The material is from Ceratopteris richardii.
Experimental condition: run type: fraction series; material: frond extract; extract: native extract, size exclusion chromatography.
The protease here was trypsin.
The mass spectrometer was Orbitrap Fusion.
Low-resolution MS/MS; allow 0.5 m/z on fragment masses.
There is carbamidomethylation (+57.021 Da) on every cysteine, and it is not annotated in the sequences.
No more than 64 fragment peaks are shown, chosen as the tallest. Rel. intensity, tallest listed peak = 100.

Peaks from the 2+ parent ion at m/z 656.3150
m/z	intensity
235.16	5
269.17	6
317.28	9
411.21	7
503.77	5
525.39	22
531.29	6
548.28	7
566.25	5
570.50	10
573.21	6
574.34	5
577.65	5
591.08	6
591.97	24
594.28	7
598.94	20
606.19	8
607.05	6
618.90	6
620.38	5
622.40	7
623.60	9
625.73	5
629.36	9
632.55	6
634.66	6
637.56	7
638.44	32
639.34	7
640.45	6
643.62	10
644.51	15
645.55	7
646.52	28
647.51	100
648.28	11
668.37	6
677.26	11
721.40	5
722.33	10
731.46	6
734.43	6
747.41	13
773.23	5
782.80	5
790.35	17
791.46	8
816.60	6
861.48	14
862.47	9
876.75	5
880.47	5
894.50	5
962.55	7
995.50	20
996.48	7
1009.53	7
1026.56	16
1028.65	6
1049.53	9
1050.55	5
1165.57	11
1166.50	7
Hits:
  DFSTAIEHYTK [firm]
Mods: none
Elemental formula: C59H86N14O20
Monoisotopic mass: 1310.6143 Da
Mass error: +0.9 ppm
Explained intensity: 39%
Bonds covered: 9 of 10
Identified fragments:
411.21 y3
548.28 y4
677.26 y5
790.35 y6
861.48 y7
962.55 y8
1049.53 y9
525.39 y9^2
598.94 y10^2
1165.57 b10
531.29 y4-NH3
235.16 a2
647.51 precursor-H2O^2
791.46 y6+i
862.47 y7+i
1050.55 y9+i
1166.50 b10+i